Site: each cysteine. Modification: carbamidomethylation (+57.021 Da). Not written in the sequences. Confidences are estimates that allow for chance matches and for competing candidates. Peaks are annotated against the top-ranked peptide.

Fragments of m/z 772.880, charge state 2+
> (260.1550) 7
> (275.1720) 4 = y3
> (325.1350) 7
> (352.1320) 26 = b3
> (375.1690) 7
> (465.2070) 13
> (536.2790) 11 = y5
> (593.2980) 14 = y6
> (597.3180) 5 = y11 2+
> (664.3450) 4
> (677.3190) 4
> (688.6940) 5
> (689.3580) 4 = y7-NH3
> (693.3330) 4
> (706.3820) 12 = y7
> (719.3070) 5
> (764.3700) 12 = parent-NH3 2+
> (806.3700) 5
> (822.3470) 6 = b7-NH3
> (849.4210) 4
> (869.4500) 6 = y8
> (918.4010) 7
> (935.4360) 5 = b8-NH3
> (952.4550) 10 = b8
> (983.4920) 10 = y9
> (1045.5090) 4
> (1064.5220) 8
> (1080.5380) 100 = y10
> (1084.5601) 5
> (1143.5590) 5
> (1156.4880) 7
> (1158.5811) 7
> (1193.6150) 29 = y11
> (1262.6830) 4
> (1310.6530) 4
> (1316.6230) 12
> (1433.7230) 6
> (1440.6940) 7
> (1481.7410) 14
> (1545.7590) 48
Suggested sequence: M(ox)GFLPNYIGFNAGK, confident
PTMs: oxidation on M1; Formula: C72H105N17O19S; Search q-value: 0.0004; Residues the ladder does not order: M1-F3, F10-N11, A12-K14

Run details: Digestion protease: trypsin. Spectrometer: timsTOF Pro.